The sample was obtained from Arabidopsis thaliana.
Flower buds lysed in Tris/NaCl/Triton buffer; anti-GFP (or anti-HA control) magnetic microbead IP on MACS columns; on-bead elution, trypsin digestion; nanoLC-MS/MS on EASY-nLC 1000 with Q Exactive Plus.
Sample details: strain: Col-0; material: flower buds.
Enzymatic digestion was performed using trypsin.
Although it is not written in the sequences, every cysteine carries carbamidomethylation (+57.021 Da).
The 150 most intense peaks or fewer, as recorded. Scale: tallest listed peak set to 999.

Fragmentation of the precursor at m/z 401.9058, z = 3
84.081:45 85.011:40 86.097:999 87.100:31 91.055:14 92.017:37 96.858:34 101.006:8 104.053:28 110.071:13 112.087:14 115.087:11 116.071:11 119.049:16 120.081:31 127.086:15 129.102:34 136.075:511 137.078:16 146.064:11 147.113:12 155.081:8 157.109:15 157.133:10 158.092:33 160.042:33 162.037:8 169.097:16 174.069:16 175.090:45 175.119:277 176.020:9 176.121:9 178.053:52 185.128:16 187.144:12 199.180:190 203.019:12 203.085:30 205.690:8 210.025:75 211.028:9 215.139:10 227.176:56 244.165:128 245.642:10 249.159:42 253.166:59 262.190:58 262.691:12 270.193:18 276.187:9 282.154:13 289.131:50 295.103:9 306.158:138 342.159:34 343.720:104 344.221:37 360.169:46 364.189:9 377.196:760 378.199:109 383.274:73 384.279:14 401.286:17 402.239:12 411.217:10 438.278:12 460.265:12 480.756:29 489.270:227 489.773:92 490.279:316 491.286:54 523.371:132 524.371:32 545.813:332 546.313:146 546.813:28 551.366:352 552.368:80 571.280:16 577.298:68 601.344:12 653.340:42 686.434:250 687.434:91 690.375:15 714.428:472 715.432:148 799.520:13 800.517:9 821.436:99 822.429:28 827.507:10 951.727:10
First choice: LIRPAYIAMR
P(correct): 0.99
PTMs: none
Calculated mass: 1202.6958 Da
Error: -0.2 ppm
Share of listed intensity explained: 83%
Backbone bonds with an ion: 8 of 9
Residues whose order the peaks leave open: P4-A5
Matched peaks: 86.097 = Imm-L/I, 87.100 = Imm-L/I M+1, 104.053 = Imm-M, 112.087 = Imm-R-NH3, 136.075 = Imm-Y, 137.078 = Imm-Y M+1, 157.109 = y1-H2O, 157.133 = internal-IA-CO, 158.092 = y1-NH3, 169.097 = internal-PA, 175.090 = internal-AM-CO, 175.119 = y1, 176.121 = y1 M+1, 185.128 = internal-IA, 199.180 = a2, 203.085 = internal-AM, 227.176 = b2, 245.642 = y4^2, 270.193 = internal-IR, 276.187 = b5^2, 289.131 = y2-NH3, 306.158 = y2, 360.169 = y3-NH3, 377.196 = y3, 378.199 = y3 M+1, 383.274 = b3, 384.279 = b3 M+1, 411.217 = y7^2, 480.756 = y8-NH3^2, 489.270 = y8^2, 489.773 = y8^2 M+1, 490.279 = y4, 491.286 = y4 M+1, 523.371 = a5, 524.371 = a5 M+1, 545.813 = y9^2, 546.313 = y9^2 M+1, 546.813 = y9^2 M+2, 551.366 = b5, 552.368 = b5 M+1, 653.340 = y5, 686.434 = a6, 687.434 = a6 M+1, 714.428 = b6, 715.432 = b6 M+1, 799.520 = a7, 800.517 = a7 M+1, 821.436 = y7, 827.507 = b7